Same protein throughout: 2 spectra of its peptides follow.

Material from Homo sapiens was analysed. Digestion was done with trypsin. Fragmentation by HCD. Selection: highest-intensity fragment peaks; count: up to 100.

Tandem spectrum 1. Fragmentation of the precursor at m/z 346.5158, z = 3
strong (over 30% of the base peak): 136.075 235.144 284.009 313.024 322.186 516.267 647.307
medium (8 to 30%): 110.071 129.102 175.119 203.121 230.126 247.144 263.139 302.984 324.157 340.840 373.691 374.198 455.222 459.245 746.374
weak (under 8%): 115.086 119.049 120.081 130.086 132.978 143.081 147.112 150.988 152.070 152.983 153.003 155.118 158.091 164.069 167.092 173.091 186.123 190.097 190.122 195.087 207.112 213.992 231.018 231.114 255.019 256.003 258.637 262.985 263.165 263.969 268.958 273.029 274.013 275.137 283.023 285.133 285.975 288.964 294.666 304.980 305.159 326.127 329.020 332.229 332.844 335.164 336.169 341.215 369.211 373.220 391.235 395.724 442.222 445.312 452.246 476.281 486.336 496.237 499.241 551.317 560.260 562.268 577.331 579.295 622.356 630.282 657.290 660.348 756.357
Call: KYVMGHFR (confidence 0.99)
Peak annotations: 647.307 y5; 136.075 imm(Y); 235.144 int. YV-CO; 516.267 y4; 322.186 y2; 340.840 precursor-NH3 3+; 110.071 imm(H); 324.157 y5 2+; 263.139 int. YV; 230.126 y3 2+; 175.119 y1; 746.374 y6; 459.245 y3; 373.691 y6 2+; 203.121 int. VM-CO; 455.222 y7 2+; 258.637 y4 2+; 630.282 y5-NH3; 120.081 imm(F); 275.137 b2-NH3; 391.235 b3; 231.114 int. VM; 326.127 int. MGH; 305.159 y2-NH3; 195.087 int. GH; 562.268 b5-NH3; 158.091 y1-NH3; 167.092 int. GH-CO; 499.241 y4-NH3; 442.222 y3-NH3; 373.220 b3-H2O; 579.295 b5; 285.133 int. HF

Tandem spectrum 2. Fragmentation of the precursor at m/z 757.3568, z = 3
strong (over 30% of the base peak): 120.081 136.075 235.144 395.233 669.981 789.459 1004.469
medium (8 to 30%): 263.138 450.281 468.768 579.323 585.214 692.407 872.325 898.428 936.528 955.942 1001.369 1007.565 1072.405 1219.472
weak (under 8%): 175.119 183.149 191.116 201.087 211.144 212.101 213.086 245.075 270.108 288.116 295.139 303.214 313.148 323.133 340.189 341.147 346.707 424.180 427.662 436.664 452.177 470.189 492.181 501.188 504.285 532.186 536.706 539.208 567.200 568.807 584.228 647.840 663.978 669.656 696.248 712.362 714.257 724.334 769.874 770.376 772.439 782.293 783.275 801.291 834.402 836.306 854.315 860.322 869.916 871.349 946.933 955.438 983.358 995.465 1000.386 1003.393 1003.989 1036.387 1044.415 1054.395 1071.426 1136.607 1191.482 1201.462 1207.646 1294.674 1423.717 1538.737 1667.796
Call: VYPN(+0.98)GAEDESAEAFPLEFKR (confidence 0.99)
Peak annotations: 789.459 y6; 1004.469 y18 2+; 235.144 a2; 395.233 y6 2+; 669.981 y18 3+; 136.075 imm(Y); 120.081 imm(F); 936.528 y7; 1007.565 y8; 263.138 b2; 955.942 y17 2+; 898.428 y16 2+; 579.323 y4; 468.768 y7 2+; 692.407 y5; 450.281 y3; 585.214 int. PN(+0.98)GAED; 175.119 y1; 1136.607 y9; 470.189 int. PN(+0.98)GAE; 995.465 y18-H2O 2+; 1294.674 y11; 1207.646 y10; 201.087 int. AE; 1423.717 y12; 213.086 int. PN(+0.98); 270.108 int. PN(+0.98)G; 183.149 int. PL-CO; 1538.737 y13; 834.402 y14 2+; 341.147 int. PN(+0.98)GA; 724.334 y19 3+; 504.285 y8 2+; 303.214 y2; 340.189 int. PLE; 772.439 y6-NH3; 211.144 int. PL; 712.362 y12 2+; 288.116 int. ESA; 946.933 y17-H2O 2+; 770.376 y13 2+ isotope; 647.840 y11 2+; 568.807 y9 2+; 869.916 y15 2+; 769.874 y13 2+; 1667.796 y14; 245.075 int. ED; 346.707 y5 2+

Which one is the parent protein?
Pro-opiomelanocortin (POMC, P01189).

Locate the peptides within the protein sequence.
KYVMGHFR (76-83), VYPNGAEDESAEAFPLEFKR (159-178).

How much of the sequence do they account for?
28 of 267 amino acid residues (10%).